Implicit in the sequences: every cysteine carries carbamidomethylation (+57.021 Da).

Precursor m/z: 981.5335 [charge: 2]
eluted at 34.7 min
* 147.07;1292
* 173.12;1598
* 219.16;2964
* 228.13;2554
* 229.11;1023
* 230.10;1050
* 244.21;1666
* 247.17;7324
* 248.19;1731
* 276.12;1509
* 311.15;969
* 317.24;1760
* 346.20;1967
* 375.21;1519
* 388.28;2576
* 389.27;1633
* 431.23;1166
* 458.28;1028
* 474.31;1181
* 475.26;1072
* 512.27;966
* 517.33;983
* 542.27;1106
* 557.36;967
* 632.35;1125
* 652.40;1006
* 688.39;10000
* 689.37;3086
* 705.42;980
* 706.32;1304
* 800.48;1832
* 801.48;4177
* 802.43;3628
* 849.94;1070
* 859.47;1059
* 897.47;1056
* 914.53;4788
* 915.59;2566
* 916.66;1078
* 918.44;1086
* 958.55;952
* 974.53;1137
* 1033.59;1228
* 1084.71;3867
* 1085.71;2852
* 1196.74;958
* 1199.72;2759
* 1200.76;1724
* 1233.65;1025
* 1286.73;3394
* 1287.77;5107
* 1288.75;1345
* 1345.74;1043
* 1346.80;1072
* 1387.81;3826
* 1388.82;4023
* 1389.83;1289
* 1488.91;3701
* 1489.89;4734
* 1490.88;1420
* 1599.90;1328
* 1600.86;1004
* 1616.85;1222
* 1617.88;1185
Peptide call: VFVQTTSDGLLIGNEAGIK
ID confidence: 0.99
Other candidates: nothing close
Elemental formula: C87H144N22O29
Calculated monoisotopic mass: 1961.0470 Da
Mass error: +2.8 ppm
Matched intensity: 59%
Cleavages seen: 14 of 18
Protein's organism: Nitrosopumilus maritimus
Neutral mass: 1961.052 Da
Order not fixed by the main ion series: V1-F2, G9-L10, G13-N14, G17-I18
What each peak is:
147.07 y(1)
219.16 a(2)
230.10 b(2)-NH3
247.17 b(2)
317.24 y(3)
346.20 b(3)
388.28 y(4)
474.31 b(4)
517.33 y(5)
557.36 b(5)-H2O
688.39 y(7)
689.37 y(7) M+1
801.48 y(8)
914.53 y(9)
915.59 y(9) M+1
918.44 b(9)-NH3
1084.71 y(11)
1085.71 y(11) M+1
1199.72 y(12)
1200.76 y(12) M+1
1286.73 y(13)
1387.81 y(14)
1388.82 y(14) M+1
1488.91 y(15)
1599.90 y(16)-NH3
1600.86 y(16)-NH3 M+1
1616.85 y(16)
1617.88 y(16) M+1

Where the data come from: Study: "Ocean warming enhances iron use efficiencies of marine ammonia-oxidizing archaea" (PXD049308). The sample derives from Nitrosopumilus maritimus SCM1. Experimental condition: strain: SCM1; material: whole cells; medium: trace metal clean medium with 1 mM ammonia. The protease here was trypsin. Data were collected on Orbitrap Fusion. Fragment tolerance: 0.5 m/z.